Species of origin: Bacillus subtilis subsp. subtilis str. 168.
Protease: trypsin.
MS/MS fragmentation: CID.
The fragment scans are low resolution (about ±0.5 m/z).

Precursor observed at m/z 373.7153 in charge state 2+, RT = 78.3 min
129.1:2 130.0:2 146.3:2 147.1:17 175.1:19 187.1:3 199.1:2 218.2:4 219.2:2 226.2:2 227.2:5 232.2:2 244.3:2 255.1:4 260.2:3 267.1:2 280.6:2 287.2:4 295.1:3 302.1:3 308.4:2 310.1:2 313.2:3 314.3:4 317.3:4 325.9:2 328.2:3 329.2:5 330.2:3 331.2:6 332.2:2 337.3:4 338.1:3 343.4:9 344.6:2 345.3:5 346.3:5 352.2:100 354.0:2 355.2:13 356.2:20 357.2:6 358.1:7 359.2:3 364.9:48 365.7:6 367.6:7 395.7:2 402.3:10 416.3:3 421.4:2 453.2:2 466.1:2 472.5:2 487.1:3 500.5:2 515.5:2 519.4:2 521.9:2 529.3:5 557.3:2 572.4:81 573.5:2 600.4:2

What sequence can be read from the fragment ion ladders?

Given a precursor m/z of 373.7153 and a charge of 2+, the neutral mass equals 745.416 Da.

Series: y; read from: C-terminus; start: water plus a proton (19.018):
y2 218.2: +199.2 = tentatively A + K/Q, order unknown
y3 331.2: +113.0 = L/I
y4 402.3: +71.1 = A
y6 572.4: +170.1 = tentatively A + V, or G + L/I, order unknown
Difference between MH+ and the last y ion: 174.0 = possibly S + S

b ladder (N-terminus first), start = proton (1.007):
b? 175.1: +174.1 = possibly S + S
b? 232.2: +57.1 = G
b? 345.3: +113.1 = L/I
b? 416.3: +71.0 = A
b? 529.3: +113.0 = L/I
b? 600.4: +71.1 = A
From: last b ion; to: whole peptide (MH+ - H2O); difference: 128.0 = K/Q

The steps fix [gap 174.1]GLALA(K/Q), where a mass stands for residues that they leave open. L = Leu or Ile.

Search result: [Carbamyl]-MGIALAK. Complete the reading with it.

- [Carbamyl]-M: calculated 174.046, observed 174.1
Peptide mass: 745.416 Da (calculated).

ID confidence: probable, 90%
Assignments: {"y2": 218.2, "y3": 331.2, "y4": 402.3, "y6": 572.4, "b1": 175.1, "b2": 232.2, "b3": 345.3, "b4": 416.3, "b5": 529.3, "b6": 600.4, "y3-NH3": 314.3, "a1 or y1": 147.1, "parent-H2O++": 364.9, "y6 13C": 573.5}